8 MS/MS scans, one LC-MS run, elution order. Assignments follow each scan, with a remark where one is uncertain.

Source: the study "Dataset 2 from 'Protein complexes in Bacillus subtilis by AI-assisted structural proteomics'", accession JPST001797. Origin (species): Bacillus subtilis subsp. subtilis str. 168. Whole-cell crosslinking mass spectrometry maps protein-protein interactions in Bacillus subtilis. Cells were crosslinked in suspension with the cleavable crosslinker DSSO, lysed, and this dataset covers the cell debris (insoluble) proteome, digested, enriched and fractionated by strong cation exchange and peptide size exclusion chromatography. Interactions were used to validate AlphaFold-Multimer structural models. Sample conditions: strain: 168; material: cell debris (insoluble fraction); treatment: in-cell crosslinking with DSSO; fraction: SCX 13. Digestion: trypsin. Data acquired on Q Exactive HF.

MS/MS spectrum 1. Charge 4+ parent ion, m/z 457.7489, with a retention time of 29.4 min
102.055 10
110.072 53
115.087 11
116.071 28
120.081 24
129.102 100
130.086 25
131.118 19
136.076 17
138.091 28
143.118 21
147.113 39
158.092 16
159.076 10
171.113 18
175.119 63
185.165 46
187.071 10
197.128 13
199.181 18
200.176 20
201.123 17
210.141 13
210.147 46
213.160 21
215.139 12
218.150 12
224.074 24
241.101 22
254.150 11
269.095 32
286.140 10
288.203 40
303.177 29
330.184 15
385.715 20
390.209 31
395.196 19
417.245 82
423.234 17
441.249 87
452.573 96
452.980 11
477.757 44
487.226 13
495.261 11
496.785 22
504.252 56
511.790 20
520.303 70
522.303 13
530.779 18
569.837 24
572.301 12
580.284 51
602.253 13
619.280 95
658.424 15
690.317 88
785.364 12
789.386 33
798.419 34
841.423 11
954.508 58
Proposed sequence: [Acetyl]-IQQETRLKVADNSGAR (95%)
Formula: C75H130N26O27; Neutral mass: 1826.966 Da
Fragment ions:
  619.280 y6
  690.317 y7
  520.303 b8²⁺
  175.119 y1
  504.252 y5
  789.386 y8
  390.209 y4
  303.177 y3
  569.837 b9²⁺
  511.790 b8-NH3²⁺
  395.196 y8²⁺
  158.092 y1-NH3
  602.253 y6-NH3
  487.226 y5-NH3
  102.055 immonium E
  286.140 VAD internal

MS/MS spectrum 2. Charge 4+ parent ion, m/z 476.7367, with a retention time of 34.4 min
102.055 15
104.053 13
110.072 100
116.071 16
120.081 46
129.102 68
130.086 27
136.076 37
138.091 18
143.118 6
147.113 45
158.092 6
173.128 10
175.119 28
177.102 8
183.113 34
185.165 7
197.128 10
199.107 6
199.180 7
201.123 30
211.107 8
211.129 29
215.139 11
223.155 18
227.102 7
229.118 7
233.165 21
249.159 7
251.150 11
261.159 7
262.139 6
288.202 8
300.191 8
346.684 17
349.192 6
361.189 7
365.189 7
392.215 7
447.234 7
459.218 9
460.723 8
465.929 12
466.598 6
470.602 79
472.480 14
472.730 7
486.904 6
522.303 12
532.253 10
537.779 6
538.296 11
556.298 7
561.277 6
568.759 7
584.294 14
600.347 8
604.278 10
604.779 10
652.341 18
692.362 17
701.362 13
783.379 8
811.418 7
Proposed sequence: [Gln->pyro-Glu]-QVIHHLADSHMNSYIR (85%)
Formula: C83H126N26O24S; Neutral mass: 1902.918 Da
Fragment ions:
  110.072 immonium H
  136.076 immonium Y
  183.113 a2
  175.119 y1
  652.341 y5
  472.480 p-NH3⁴⁺
  104.053 immonium M
  538.296 y4
  288.202 y2
  783.379 y6
  211.107 b2
  460.723 y7²⁺
  472.730 p-NH3⁴⁺ 13C
  561.277 b10²⁺
  158.092 y1-NH3

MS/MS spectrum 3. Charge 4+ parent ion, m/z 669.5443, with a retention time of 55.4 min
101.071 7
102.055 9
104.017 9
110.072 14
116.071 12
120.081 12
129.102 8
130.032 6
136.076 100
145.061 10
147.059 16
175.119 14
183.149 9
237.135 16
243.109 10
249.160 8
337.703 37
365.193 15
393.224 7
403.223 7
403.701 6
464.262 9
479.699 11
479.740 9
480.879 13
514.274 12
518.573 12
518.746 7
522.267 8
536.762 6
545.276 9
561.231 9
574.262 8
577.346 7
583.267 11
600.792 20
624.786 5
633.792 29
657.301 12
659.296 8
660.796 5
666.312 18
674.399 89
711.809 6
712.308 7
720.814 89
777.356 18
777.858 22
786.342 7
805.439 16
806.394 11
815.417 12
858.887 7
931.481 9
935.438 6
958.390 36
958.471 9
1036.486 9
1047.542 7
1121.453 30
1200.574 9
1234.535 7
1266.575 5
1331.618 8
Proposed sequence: no reliable match
Neutral mass: 2674.148 Da

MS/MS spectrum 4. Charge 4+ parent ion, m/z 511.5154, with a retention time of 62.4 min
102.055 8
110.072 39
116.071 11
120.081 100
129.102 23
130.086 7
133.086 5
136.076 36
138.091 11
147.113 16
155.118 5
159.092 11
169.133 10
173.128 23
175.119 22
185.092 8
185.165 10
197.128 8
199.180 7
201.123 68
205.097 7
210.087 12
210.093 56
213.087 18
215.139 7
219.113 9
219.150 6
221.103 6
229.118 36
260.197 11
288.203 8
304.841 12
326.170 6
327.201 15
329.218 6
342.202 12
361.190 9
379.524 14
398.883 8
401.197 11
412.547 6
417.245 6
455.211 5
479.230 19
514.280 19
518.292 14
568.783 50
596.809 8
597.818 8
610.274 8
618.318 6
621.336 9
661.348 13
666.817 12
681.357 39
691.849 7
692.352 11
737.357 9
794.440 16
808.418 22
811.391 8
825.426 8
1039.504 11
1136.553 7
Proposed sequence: RPM[Oxidation]LFFVPDIETYRDK (70%); else RPM[Oxidation]IFFVPDIETYRDK (25%)
Leucine and isoleucine cannot be told apart here.
Neutral mass: 2042.032 Da
Fragment ions for the leading candidate:
  120.081 immonium F
  568.783 y9²⁺
  136.076 immonium Y
  129.102 y1-H2O
  808.418 b6
  514.280 b4
  147.113 y1
  379.524 y9³⁺
  661.348 b5
  692.352 y11²⁺ 13C
  401.197 b3
  1039.504 y8
  811.391 y6
  102.055 immonium E
  130.086 y1-NH3
  1136.553 y9
  691.849 y11²⁺
  412.547 y10³⁺
  326.170 PDI internal
  618.318 y10²⁺
  455.211 PDIE internal

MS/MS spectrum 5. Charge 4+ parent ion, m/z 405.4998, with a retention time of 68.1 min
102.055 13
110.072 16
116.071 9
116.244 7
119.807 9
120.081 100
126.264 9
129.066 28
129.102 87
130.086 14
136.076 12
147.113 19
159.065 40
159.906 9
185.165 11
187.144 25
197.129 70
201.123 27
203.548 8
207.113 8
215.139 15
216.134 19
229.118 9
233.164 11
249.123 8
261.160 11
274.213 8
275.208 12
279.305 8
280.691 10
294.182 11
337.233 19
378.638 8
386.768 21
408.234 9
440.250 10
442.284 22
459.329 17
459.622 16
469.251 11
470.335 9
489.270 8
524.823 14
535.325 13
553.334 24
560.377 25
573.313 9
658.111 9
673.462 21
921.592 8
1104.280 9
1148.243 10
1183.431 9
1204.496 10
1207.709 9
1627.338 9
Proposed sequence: EISKLFEVITALKK (99%)
Formula: C76H131N17O21; Neutral mass: 1617.970 Da
Fragment ions:
  120.081 immonium F
  129.102 y1-H2O
  560.377 y5
  553.334 b5-H2O
  442.284 y8-H2O²⁺
  386.768 y7²⁺
  673.462 y6
  337.233 y6²⁺
  147.113 y1
  459.329 y4
  459.622 y12³⁺
  215.139 a2
  130.086 y1-NH3
  524.823 y9²⁺
  102.055 a1
  275.208 y2
  280.691 y5²⁺
  440.250 b4-H2O
  489.270 LFEV internal

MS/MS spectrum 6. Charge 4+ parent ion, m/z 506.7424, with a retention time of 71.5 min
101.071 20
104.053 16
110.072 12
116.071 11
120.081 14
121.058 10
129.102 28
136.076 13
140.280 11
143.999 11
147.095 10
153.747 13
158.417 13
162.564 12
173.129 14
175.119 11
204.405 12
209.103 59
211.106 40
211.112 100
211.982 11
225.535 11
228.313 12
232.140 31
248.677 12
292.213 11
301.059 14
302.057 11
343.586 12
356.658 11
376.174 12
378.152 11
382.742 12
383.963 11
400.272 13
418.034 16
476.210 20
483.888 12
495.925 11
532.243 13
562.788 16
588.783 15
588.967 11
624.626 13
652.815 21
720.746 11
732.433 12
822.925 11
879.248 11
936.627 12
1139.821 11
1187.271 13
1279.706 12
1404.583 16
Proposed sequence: AHPDVQHMFLQIMEDGR (90%)
Formula: C87H134N26O26S2; Neutral mass: 2022.940 Da
Fragment ions:
  209.103 b2
  232.140 y2
  652.815 b11²⁺
  476.210 y4
  101.071 immonium Q
  104.053 immonium M
  588.783 b10²⁺
  120.081 immonium F
  532.243 b9²⁺
  110.072 immonium H
  175.119 y1

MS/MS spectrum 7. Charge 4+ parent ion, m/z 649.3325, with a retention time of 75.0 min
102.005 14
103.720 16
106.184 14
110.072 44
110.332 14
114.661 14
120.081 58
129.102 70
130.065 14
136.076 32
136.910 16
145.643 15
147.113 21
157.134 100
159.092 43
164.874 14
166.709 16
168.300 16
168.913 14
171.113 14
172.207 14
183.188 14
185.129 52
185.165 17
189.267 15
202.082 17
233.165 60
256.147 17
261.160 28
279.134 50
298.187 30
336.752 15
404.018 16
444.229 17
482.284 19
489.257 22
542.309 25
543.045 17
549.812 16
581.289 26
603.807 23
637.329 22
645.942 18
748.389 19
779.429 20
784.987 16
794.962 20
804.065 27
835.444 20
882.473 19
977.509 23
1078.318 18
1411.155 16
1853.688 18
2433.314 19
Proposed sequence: unknown
Neutral mass: 2593.301 Da

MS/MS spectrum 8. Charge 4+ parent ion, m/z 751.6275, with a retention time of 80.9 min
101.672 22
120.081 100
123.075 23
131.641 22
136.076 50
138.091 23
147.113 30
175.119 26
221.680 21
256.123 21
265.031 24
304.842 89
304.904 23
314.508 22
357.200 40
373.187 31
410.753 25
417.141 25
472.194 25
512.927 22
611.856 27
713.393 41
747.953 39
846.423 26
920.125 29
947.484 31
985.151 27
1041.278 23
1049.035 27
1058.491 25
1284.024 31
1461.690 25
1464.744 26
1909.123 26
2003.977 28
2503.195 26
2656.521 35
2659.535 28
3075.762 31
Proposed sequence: no reliable match
Neutral mass: 3002.481 Da